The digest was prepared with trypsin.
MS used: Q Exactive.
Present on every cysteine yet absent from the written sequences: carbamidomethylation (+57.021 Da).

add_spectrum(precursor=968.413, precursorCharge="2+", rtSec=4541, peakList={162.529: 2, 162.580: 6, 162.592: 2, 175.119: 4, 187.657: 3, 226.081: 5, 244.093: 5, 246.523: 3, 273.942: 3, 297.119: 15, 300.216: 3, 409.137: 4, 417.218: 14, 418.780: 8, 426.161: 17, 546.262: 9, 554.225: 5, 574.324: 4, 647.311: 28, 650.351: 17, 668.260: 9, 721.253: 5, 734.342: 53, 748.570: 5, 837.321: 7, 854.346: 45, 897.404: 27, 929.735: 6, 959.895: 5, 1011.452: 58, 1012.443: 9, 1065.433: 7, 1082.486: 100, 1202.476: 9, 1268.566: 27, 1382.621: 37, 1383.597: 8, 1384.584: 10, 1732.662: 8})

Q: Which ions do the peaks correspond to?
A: 175.119 is y1+, 417.218 is y3+, 546.262 is y4+, 647.311 is y5+, 734.342 is y6+, 897.404 is y7+, 1011.452 is y8+, 1082.486 is y9+, 1268.566 is y10+, 1382.621 is y11+, 297.119 is b3+, 426.161 is b4+, 554.225 is b5+, 668.260 is b6+, 854.346 is b7+, 1202.476 is b10+, 409.137 is b4-NH3+, 837.321 is b7-NH3+, 959.895 is precursor-NH3++, 226.081 is int. NE-H2O, 244.093 is int. NE

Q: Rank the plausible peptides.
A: [Gln->pyro-Glu]-QANEQNWANYSTEQNR (99%)

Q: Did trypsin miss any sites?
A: No missed cleavages.

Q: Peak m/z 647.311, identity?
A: It is y5+ at m/z 647.311: the last 5 residues (TEQNR), charge 1+.